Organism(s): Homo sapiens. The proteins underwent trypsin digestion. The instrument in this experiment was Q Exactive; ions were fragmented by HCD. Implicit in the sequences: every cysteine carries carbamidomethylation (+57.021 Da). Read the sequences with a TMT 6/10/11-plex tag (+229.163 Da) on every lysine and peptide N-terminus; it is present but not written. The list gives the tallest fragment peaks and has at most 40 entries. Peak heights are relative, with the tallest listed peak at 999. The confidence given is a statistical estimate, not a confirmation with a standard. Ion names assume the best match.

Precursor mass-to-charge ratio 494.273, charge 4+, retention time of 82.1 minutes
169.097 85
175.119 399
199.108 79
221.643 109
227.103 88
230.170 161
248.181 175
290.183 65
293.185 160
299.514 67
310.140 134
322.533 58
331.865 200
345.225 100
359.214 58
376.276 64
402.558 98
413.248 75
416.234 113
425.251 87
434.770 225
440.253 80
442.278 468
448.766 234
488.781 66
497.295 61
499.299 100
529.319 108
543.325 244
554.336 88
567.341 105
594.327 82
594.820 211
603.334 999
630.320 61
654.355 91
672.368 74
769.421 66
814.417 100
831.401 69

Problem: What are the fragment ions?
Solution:
169.097	internal AP
175.119	y1
199.108	internal TP
221.643	y4++
227.103	internal EP
230.170	whole tag
299.514	b6+++
310.140	internal PPD
331.865	b7+++
345.225	y3
402.558	b9+++
413.248	b5++
425.251	y4-NH3
440.253	b6-NH3++
442.278	y4
448.766	b6++
488.781	b7-NH3++
497.295	b7++
543.325	y5
594.327	b9-H2O++
594.820	b9-NH3++
603.334	b9++
654.355	y6-H2O
672.368	y6
769.421	y7

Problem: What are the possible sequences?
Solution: RREPGAPPDPETPAVR 0.99

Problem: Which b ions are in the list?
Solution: b5, b6, b7 and b9.

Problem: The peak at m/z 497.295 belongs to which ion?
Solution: m/z 497.295 is identified as b7++, representing the first 7 residues (RREPGAP), charge 2+.